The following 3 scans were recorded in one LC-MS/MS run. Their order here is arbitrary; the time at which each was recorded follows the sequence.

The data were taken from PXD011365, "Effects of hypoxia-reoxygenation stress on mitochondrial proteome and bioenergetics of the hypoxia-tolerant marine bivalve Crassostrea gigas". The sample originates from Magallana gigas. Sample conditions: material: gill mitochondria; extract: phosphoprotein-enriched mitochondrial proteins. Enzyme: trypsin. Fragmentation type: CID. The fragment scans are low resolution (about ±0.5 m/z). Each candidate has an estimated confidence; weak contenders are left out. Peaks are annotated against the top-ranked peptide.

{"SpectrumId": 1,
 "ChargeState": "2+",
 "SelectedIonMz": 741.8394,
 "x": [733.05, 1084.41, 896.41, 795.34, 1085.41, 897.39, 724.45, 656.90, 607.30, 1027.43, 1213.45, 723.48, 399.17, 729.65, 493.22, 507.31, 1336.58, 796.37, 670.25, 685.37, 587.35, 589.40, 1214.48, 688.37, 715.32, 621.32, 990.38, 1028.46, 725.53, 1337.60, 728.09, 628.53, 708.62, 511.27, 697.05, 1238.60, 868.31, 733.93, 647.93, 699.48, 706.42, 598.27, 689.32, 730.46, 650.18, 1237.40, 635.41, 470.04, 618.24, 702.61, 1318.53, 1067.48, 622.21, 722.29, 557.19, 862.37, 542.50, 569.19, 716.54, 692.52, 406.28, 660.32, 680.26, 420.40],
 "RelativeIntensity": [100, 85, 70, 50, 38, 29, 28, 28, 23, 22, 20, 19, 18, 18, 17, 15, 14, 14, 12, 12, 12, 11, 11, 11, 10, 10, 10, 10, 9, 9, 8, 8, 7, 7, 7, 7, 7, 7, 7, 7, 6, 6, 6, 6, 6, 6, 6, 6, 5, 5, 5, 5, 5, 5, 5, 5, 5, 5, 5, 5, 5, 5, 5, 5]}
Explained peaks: 733.05 [prec-H2O++], 1084.41 [y_9], 896.41 [y_7], 795.34 [y_6], 1085.41 [y_9 isotope], 897.39 [y_7 isotope], 656.90 [y_11++], 607.30 [y_10++], 1027.43 [y_8], 1213.45 [y_10], 399.17 [b_4], 493.22 [y_4], 1336.58 [b_12], 796.37 [y_6 isotope], 670.25 [b_7-H2O], 685.37 [y_12++], 587.35 [b_6], 1214.48 [y_10 isotope], 688.37 [b_7], 621.32 [y_5], 990.38 [b_9], 1028.46 [y_8 isotope], 1337.60 [b_12 isotope], 689.32 [b_7 isotope], 1237.40 [b_11], 1318.53 [b_12-H2O], 1067.48 [y_9-NH3], 622.21 [y_5 isotope], 862.37 [b_8], 569.19 [b_6-H2O], 406.28 [y_3], 660.32 [a_7]
Best hit: IGVEGMTC[Propionamide]QSC[Carbamidomethyl]VK - probable
RT: 56.8 min

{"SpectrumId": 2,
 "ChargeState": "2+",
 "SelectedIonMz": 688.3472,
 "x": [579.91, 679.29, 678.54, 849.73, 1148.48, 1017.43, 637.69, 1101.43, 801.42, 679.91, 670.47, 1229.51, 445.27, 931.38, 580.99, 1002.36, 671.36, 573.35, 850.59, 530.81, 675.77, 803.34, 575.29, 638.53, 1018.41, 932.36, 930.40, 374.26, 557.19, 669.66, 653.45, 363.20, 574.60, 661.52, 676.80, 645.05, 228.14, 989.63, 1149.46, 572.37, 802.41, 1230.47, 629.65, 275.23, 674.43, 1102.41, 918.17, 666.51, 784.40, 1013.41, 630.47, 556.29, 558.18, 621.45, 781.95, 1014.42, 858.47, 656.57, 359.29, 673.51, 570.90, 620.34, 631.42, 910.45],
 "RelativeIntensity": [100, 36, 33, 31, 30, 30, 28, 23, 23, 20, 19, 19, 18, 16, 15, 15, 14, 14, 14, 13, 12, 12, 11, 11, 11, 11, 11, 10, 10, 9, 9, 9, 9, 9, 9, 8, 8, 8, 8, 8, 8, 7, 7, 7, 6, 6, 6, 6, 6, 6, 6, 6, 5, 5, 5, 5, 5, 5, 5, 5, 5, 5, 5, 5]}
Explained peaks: 679.29 [prec-H2O++], 1148.48 [y_10], 1017.43 [y_9], 1101.43 [b_10], 801.42 [y_7], 1229.51 [b_11], 445.27 [y_4], 931.38 [b_8], 1002.36 [b_9], 573.35 [y_5], 803.34 [b_7], 575.29 [b_5], 1018.41 [y_9 isotope], 932.36 [b_8 isotope], 930.40 [y_8], 374.26 [y_3], 557.19 [b_5-H2O], 228.14 [b_2], 1149.46 [y_10 isotope], 802.41 [y_7 isotope], 1230.47 [b_11 isotope], 275.23 [y_2], 1102.41 [b_10 isotope], 784.40 [y_7-NH3], 556.29 [y_5-NH3], 359.29 [b_3]
Best hit: [Carbamidomethyl]-GLMSELDQAVQK - probable
RT: 98.1 min

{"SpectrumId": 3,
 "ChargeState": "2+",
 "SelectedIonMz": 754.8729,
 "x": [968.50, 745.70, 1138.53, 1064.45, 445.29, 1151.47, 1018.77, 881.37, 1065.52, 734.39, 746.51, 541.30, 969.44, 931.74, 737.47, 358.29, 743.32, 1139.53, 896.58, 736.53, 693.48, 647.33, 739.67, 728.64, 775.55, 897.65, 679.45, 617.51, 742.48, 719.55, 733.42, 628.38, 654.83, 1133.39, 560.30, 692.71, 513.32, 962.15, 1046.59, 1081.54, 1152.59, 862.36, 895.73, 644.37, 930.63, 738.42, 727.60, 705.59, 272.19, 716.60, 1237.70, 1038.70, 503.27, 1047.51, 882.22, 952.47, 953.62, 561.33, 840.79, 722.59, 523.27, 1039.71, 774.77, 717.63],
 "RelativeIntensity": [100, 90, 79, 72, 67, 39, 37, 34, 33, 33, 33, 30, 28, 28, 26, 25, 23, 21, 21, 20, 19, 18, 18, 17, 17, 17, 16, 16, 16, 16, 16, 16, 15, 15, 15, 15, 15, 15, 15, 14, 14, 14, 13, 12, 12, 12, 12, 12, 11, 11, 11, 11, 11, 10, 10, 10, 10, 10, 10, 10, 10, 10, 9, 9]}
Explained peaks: 968.50 [y_9], 745.70 [prec-H2O++], 1138.53 [y_11], 1064.45 [b_11], 445.29 [y_4], 1151.47 [b_12], 881.37 [y_8], 1065.52 [b_11 isotope], 734.39 [y_7], 541.30 [b_6], 969.44 [y_9 isotope], 358.29 [y_3], 1139.53 [y_11 isotope], 647.33 [y_6], 775.55 [b_8], 719.55 [y_14++], 628.38 [b_7], 654.83 [y_13++], 513.32 [a_6], 1046.59 [b_11-H2O], 1081.54 [y_10], 1152.59 [b_12 isotope], 862.36 [b_9], 272.19 [b_3], 1237.70 [y_12], 1047.51 [b_11-H2O isotope], 882.22 [y_8 isotope], 523.27 [b_6-H2O]
Best hit: AEAVGISFSMASPNK - confident
RT: 89.4 min